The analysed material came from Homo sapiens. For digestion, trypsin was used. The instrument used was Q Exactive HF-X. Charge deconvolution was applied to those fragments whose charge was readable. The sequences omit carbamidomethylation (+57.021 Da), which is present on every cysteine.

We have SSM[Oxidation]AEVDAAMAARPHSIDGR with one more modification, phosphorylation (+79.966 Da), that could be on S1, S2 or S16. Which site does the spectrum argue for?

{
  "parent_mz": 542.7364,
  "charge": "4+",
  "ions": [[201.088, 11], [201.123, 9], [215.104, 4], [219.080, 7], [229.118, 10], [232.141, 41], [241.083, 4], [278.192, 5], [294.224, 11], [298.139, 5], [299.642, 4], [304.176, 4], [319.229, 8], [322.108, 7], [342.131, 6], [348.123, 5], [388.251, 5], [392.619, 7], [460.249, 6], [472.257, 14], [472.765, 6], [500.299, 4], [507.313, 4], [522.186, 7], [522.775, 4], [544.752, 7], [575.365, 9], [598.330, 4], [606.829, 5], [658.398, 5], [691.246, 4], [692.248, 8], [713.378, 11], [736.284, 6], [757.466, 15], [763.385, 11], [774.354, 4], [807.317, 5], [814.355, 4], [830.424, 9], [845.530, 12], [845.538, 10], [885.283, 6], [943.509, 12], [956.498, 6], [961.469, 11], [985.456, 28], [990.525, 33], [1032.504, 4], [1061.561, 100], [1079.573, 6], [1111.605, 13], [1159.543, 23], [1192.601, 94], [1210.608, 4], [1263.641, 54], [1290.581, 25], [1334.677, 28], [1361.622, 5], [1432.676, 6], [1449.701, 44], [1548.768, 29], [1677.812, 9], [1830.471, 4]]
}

The observation of y9++ at 544.752, y10+ at 1159.543 and y11+ at 1290.581 is consistent with S16 and inconsistent with S2. For y9++ at 544.752, y10+ at 1159.543 and y11+ at 1290.581, S16 gives a match and placement on S1 gives none. So it is S16: SSM[Oxidation]AEVDAAMAARPHS[Phospho]IDGR.

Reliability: high
Ion assignments:
1061.56 → y10-H3PO4+
1192.60 → y11-H3PO4+
1263.64 → y12-H3PO4+
1449.70 → y14-H3PO4+
232.14 → y2+
990.53 → y9-H3PO4+
1548.77 → y15-H3PO4+
1334.68 → y13-H3PO4+
1290.58 → y11+
1159.54 → y10+
201.09 → int AE
763.39 → y7-H3PO4+
229.12 → int EV
1677.81 → y16-H3PO4+
201.12 → int EV-CO
219.08 → int M[Oxidation]A
544.75 → y9++
522.19 → b5+
322.11 → b3+
1432.68 → y13+
736.28 → b7+
460.25 → y4+
348.12 → int M[Oxidation]AE
1361.62 → y12+
807.32 → b8+
774.35 → y14++
215.10 → int VD
814.36 → b9-CH4SO+